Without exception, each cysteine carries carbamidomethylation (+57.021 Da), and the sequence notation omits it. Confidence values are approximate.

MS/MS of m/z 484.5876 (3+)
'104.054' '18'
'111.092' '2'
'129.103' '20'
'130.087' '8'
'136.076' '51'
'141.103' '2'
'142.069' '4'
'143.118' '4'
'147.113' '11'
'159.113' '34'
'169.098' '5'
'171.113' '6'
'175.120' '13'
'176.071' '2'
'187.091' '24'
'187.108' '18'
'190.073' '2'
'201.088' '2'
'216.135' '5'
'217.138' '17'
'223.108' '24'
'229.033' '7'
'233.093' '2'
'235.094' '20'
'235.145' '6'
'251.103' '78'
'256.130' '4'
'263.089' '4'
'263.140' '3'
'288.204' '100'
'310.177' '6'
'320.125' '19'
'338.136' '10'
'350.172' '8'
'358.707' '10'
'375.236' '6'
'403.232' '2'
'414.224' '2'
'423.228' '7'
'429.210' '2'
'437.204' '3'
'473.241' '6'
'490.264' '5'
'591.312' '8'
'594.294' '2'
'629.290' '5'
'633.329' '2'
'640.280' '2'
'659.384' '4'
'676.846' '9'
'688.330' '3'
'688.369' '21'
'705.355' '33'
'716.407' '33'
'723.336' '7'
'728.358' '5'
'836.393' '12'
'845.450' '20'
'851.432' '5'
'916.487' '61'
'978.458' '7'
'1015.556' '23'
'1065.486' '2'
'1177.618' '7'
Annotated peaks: 288.204 y2+; 251.103 internal SY; 916.487 y9+; 136.076 immonium Y; 159.113 a2+; 716.407 y7+; 223.108 internal SY-CO; 1015.556 y10+; 845.450 y8+; 320.125 internal SSY-H2O; 187.108 b2+; 175.120 y1+; 338.136 internal SSY; 358.707 y7++; 676.846 y13++; 350.172 internal SYV; 423.228 y8++; 235.145 internal YV-CO; 171.113 internal VA; 169.098 b2-H2O+; 143.118 internal VA-CO; 256.130 b3-H2O+; 659.384 y6+; 437.204 b4+; 263.140 internal YV; 414.224 y8-H2O++; 633.329 y12++; 233.093 internal SY-H2O; 403.232 y3+; 201.088 internal AE
ID: VSSYVAEGGAKDIR
ID confidence: confident, 99%
Modifications: none
Formula: C62H102N18O22
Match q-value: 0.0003
Source protein: Aldehyde dehydrogenase family 16 member A1 (Aldh16a1, Q571I9)
Protein positions: 554-567
Organism: Mus musculus
Precursor neutral mass: 1450.741 Da

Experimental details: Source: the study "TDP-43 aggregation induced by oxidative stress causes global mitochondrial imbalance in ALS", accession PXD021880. Sample origin: Mus musculus. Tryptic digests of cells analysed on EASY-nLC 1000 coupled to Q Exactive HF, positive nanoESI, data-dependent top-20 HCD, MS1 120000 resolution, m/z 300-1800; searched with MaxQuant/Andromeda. Cleaved with trypsin. Acquisition was done on Q Exactive HF. Charge deconvolution was applied to those fragments whose charge was readable.